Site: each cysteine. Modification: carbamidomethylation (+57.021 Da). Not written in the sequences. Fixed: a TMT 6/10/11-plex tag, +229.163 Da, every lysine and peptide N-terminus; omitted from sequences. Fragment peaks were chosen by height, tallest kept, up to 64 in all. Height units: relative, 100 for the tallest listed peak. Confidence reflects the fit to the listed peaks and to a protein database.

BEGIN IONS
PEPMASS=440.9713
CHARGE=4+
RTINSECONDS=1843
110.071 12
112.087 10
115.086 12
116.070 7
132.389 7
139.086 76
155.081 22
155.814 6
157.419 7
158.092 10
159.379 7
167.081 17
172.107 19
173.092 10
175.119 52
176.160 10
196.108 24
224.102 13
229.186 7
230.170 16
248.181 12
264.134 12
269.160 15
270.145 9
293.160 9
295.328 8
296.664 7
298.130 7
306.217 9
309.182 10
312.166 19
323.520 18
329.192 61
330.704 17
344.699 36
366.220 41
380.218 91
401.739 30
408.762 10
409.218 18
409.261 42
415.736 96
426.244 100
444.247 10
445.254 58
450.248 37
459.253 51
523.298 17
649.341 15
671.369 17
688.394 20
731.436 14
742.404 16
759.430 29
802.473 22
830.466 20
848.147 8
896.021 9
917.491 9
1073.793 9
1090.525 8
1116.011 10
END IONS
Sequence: RGSSAAASPGS[+79.9663]PPPGR [firm]
Matched intensity: 58%
Cleavages seen: 9 of 15
Organism: Homo sapiens
Measured neutral mass: 1759.856 Da
Residues whose order the peaks leave open: R1-S4, P9-S11, P14-G15
Fragment ions: y1 (175.12), y3 (329.19), y4 (426.24), y5 (523.30), b4++ (309.18), b5 (688.39), b5++ (344.70), b6 (759.43), b6++ (380.22), b7 (830.47), b7++ (415.74), b8 (917.49), b8++ (459.25), y1-NH3 (158.09), y3-NH3 (312.17), y4-NH3 (409.22), y6-H3PO4++ (296.66), y7-H3PO4 (649.34), b5-NH3 (671.37), b6-NH3 (742.40), b8-H2O++ (450.25), a6 (731.44), a7 (802.47), int(PG) (155.08), R-NH3 immonium (112.09), tag ion (230.17)

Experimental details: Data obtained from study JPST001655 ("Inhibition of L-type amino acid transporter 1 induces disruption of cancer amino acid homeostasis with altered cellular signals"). Taxon: Homo sapiens. The sample: material: biliary tract cancer cells; strain: KKU-055; time: 30 min; extract: Fe(III)-IMAC phosphopeptide enrichment. Protease used: trypsin. The measurements were made on Q Exactive.